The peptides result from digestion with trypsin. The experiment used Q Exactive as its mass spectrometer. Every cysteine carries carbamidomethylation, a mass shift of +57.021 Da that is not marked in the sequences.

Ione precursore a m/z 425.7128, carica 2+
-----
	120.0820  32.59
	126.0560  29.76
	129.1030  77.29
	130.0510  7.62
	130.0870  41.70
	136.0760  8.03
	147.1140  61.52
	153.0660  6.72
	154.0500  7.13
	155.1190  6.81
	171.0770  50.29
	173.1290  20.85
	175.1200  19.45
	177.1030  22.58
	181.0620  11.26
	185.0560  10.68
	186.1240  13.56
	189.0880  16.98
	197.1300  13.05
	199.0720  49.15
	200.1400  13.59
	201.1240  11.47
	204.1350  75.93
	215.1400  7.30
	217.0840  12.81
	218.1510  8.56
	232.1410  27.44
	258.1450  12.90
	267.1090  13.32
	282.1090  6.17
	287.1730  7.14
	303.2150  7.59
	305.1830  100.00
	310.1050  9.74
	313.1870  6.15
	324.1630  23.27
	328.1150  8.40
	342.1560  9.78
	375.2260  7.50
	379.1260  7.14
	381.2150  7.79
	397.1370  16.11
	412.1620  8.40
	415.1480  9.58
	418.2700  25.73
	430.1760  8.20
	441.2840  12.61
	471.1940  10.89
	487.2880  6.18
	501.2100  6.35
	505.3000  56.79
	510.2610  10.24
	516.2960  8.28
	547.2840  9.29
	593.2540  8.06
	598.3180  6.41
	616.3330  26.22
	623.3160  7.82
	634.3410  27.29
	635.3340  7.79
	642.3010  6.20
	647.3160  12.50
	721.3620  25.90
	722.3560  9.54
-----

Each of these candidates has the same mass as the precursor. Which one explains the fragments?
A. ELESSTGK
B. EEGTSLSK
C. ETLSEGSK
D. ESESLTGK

It's D: ESESLTGK.

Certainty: almost certain
Peak annotations: y1-H2O+ at 129.1030 | y1-NH3+ at 130.0870 | y1+ at 147.1140 | y2-H2O+ at 186.1240 | a2+ at 189.0880 | internal-LT-H2O at 197.1300 | b2-H2O+ at 199.0720 | y4-NH3++ at 201.1240 | y2+ at 204.1350 | internal-LT at 215.1400 | b2+ at 217.0840 | y3-H2O+ at 287.1730 | y3+ at 305.1830 | b3-H2O+ at 328.1150 | b4-H2O+ at 415.1480 | y4+ at 418.2700 | y5-H2O+ at 487.2880 | y5+ at 505.3000 | y6-H2O+ at 616.3330 | y6+ at 634.3410 | y7+ at 721.3620